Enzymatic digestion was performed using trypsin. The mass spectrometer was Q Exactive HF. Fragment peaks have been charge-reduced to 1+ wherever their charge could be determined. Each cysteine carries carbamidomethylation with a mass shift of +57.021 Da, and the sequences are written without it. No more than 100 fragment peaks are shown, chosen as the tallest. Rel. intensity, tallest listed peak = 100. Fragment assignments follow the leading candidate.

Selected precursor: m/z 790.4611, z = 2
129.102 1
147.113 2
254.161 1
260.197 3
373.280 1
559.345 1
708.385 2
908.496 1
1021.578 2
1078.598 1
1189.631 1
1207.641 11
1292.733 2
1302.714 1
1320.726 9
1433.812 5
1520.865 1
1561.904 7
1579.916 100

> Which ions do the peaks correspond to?
147.113 y(1) +K; 260.197 y(2) +L; 373.280 y(3) +L; 559.345 y(5) +GE; 254.161 b(2) +RP; 708.385 b(7); 908.496 b(9) +VT; 1021.578 b(10) +I; 1078.598 b(11) +G; 1207.641 b(12) +E; 1320.726 b(13) +L; 1433.812 b(14) +L; 129.102 y(1)-H2O; 1189.631 b(12)-H2O; 1302.714 b(13)-H2O; 1292.733 a(13); 1579.916 parent

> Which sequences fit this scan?
RPKPGGDVTIGELLK
Posterior probability: 0.99
Alternatives: none in contention

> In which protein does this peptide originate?
Phospholipase D alpha 1 (PLDALPHA1, Q38882), residues 245 to 259; the same sequence is also encoded elsewhere (other genes: 1).

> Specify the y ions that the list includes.
y1, y2, y3 and y5.